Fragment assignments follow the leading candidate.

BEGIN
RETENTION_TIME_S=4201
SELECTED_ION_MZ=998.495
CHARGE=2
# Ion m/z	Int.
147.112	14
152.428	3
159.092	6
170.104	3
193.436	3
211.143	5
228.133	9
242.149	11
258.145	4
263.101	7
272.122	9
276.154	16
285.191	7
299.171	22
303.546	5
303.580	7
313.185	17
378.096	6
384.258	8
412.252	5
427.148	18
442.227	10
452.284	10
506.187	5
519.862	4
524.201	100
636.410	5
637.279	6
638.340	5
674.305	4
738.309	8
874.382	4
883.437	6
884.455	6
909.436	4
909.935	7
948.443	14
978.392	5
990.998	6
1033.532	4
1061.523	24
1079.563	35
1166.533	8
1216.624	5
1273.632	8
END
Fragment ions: y1 147.11 | internal PL 211.14 | internal GAV 228.13 | b3 242.15 | y2-H2O 258.15 | y2 276.15 | a4 285.19 | internal IQG 299.17 | b4 313.19 | internal PC[+47.9847]E 378.10 | a5 384.26 | b5 412.25 | y3 427.15 | internal PLIQ 452.28 | y4-H2O 506.19 | y4 524.20 | y5 637.28
Call: AIGAVPLIQGEYM[+15.9949]IPC[+47.9847]EK
How sure: 35%
Other candidates: something else (65%)

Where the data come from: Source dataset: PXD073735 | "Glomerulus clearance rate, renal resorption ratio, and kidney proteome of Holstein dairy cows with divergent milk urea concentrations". Biological source: Bos taurus. Conditions of this sample: strain: German Holstein; material: kidney cortex and medulla; medium: total mixed ration, 15% crude protein. Digest: trypsin. The measurements were made on Q Exactive HF.